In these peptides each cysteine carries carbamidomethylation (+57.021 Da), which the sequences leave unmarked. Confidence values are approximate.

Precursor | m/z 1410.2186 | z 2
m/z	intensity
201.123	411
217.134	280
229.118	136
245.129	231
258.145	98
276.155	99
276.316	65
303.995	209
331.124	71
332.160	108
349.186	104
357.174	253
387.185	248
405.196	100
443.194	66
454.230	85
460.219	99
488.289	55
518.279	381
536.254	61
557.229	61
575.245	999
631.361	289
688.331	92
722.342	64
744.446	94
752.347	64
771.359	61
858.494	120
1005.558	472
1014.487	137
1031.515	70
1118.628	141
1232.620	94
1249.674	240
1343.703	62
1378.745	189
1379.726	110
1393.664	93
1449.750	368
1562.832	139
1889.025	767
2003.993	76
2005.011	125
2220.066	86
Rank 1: DIQPFSQDPTQLAEMIFNLLLEEK
Match probability: 99%
Monoisotopic mass: 2818.4099 Da; Cleavages seen: 18 of 23; Protein match: Signal transducer and activator of transcription 2 (STAT2, P52630); Stretches of unproven order: D1-I2, F5-S6, P9-Q11, E23-K24
Peak labels:
201.123	411	a2
217.134	280	internal PF-CO
229.118	136	b2
245.129	231	internal PF
258.145	98	y2-H2O
276.155	99	y2
276.316	65	?
303.995	209	?
331.124	71	internal SQD
332.160	108	internal PFS
349.186	104	?
357.174	253	b3
387.185	248	y3-H2O
405.196	100	y3
443.194	66	?
454.230	85	b4
460.219	99	internal QPFS
488.289	55	?
518.279	381	y4
536.254	61	?
557.229	61	?
575.245	999	internal PFSQD
631.361	289	y5
688.331	92	b6
722.342	64	?
744.446	94	y6
752.347	64	?
771.359	61	?
858.494	120	y7
1005.558	472	y8
1014.487	137	?
1031.515	70	?
1118.628	141	y9
1232.620	94	?
1249.674	240	y10
1343.703	62	y23-H2O^2+
1378.745	189	y11
1379.726	110	?
1393.664	93	?
1449.750	368	y12
1562.832	139	y13
1889.025	767	y16
2003.993	76	y17
2005.011	125	y17 M+1
2220.066	86	?

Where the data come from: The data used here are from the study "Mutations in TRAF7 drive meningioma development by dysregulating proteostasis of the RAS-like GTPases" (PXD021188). Organism: Homo sapiens. Sample conditions: material: primary meningeal cells; extract: tryptic digest, total proteome. Enzyme: trypsin. The mass spectrometer used for acquisition was Q Exactive HF.